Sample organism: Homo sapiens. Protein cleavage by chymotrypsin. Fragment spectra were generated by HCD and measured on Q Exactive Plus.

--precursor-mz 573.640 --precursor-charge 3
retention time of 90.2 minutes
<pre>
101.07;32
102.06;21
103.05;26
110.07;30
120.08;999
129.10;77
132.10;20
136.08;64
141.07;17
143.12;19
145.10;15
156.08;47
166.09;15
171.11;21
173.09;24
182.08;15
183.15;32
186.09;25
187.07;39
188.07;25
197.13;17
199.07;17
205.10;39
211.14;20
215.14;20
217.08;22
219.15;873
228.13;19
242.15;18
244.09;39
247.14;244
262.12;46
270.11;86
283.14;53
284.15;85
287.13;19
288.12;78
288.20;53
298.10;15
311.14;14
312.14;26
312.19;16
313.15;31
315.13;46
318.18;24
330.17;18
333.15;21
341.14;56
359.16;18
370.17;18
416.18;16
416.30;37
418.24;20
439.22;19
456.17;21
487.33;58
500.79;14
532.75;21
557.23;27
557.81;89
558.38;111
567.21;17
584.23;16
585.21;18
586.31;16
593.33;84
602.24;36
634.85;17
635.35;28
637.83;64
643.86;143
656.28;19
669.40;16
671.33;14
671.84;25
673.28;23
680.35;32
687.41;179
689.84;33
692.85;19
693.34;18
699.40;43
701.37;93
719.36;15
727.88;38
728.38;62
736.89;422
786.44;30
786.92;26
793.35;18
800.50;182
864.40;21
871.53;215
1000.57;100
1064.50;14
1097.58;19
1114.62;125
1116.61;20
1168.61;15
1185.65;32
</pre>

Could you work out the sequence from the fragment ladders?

Charge 3+ and m/z 573.640 put the neutral mass of the precursor at 1717.898 Da.

y ladder, read from the C-terminal end, beginning with water plus a proton (19.018):
y1 132.10: +113.08 = L/I
y2 288.20: +156.10 = R
y3 416.30: +128.10 = K
y4 487.33: +71.03 = A
y6 687.41: +200.08 = perhaps A + E (order unknown)
y7 800.50: +113.09 = L/I
y8 871.53: +71.03 = A
y9 1000.57: +129.04 = E
y10 1114.62: +114.05 = N
y11 1185.65: +71.03 = A
Gap from the last y ion to MH+: 533.26 = a gap, not read here

Start at 1.007 (a proton) and follow the b series from the N-terminus:
b2 247.14: +246.13 = perhaps F + V (order unknown)
b3 318.18: +71.04 = A

Between the cleavages of b 318.18 and y 1185.65, by the precursor mass: 216.08 = perhaps D + T, or E + S (order unknown)

Sequence with mass gaps: [246.13 Da]A[216.08 Da]ANEAL[200.08 Da]AKRL. I and L are not distinguished.

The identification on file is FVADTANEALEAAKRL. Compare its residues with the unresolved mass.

FV accounts for the 246.13 gap (calc. 246.137).
DT accounts for the 216.08 gap (calc. 216.075).
EA accounts for the 200.08 gap (calc. 200.080).
Calculated mass 1717.900 Da; observed 1717.898 Da.

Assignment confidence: almost certain, 99%
Annotated peaks: 102.06: E immonium, 120.08: F immonium, 132.10: y1, 143.12: internal-VA-CO, 145.10: internal-TA-CO, 171.11: internal-VA, 173.09: internal-TA, 186.09: internal-AN, 187.07: internal-AD, 199.07: internal-DT-H2O, 217.08: internal-DT, 219.15: a2, 244.09: internal-NE, 247.14: b2, 270.11: internal-ADT-H2O, 287.13: internal-TAN, 288.12: internal-ADT, 288.20: y2, 315.13: internal-ANE, 318.18: b3, 359.16: internal-ADTA, 416.18: internal-TANE, 416.30: y3, 487.33: y4, 500.79: y9²⁺, 557.81: y10²⁺, 593.33: y11²⁺, 634.85: y12-H2O²⁺, 635.35: y12-NH3²⁺, 643.86: y12²⁺, 669.40: y6-H2O, 687.41: y6, 692.85: y13-NH3²⁺, 701.37: y13²⁺, 727.88: y14-H2O²⁺, 728.38: y14-NH3²⁺, 736.89: y14²⁺, 800.50: y7, 871.53: y8, 1000.57: y9, 1114.62: y10, 1185.65: y11
Probable second peptide in the scan: AAVKDTILQLNLKEY (3+, m/z 573.66): 182.08: y1, 242.15: b3, 439.22: y3, 586.31: b6, 699.40: b7